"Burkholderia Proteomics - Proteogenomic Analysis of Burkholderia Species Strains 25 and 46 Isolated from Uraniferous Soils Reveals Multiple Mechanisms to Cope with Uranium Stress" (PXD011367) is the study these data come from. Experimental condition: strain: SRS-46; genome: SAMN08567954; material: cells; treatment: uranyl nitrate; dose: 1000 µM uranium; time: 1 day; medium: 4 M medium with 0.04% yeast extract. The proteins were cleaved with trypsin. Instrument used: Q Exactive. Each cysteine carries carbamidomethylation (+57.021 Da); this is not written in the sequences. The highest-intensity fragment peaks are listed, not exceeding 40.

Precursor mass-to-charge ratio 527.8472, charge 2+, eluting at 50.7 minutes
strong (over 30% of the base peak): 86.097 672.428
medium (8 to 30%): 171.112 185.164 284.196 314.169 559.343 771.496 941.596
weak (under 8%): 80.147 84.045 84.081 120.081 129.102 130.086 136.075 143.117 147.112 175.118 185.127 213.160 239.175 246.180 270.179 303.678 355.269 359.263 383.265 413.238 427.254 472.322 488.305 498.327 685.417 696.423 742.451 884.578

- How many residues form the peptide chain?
  10 residues.

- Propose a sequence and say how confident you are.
  1. LGLVLAELVK	99%

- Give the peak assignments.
  Imm-E-H2O = 84.05; Imm-K-NH3 = 84.08; Imm-L/I = 86.10; y1-H2O = 129.10; y1-NH3 = 130.09; a2 = 143.12; y1 = 147.11; b2 = 171.11; int(LA) = 185.13; int(LV-CO) = 185.16; int(LV) = 213.16; y2 = 246.18; int(GLV) = 270.18; b3 = 284.20; int(LAE) = 314.17; a4 = 355.27; y3 = 359.26; b4 = 383.27; int(VLAE) = 413.24; int(LAEL) = 427.25; y4 = 488.31; y5 = 559.34; y6 = 672.43; b7 = 696.42; y7 = 771.50; y8 = 884.58; y9 = 941.60

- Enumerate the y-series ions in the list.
  y1, y2, y3, y4, y5, y6, y7, y8 and y9.

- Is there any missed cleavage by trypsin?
  There are none.